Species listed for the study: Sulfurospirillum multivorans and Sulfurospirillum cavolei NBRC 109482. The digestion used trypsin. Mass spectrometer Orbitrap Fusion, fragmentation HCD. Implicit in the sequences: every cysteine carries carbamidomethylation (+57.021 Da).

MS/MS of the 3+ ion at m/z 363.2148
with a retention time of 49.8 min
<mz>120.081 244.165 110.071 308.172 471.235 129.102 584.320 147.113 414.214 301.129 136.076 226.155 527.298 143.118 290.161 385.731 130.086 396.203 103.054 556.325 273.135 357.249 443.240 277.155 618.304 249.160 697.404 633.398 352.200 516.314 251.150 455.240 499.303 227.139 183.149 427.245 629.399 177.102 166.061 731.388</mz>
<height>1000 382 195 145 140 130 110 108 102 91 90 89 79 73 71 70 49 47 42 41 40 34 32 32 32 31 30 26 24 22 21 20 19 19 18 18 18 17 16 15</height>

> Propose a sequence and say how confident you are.
FGIHYIIPK
Match confidence: 0.99

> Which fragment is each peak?
120.081: imm F, 244.165: y2+, 110.071: imm H, 308.172: GIH internal, 471.235: GIHY internal, 129.102: y1-H2O+, 147.113: y1+, 414.214: IHY internal, 301.129: HY internal, 136.076: imm Y, 226.155: y2-H2O+, 527.298: IHYI internal, 385.731: y6++, 130.086: y1-NH3+, 273.135: HY-CO internal, 357.249: y3+, 277.155: YI internal, 618.304: b5+, 249.160: YI-CO internal, 633.398: y5+, 251.150: IH internal, 455.240: b4+, 227.139: y2-NH3+, 427.245: a4+, 177.102: a2+, 731.388: b6+

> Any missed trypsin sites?
No site was missed.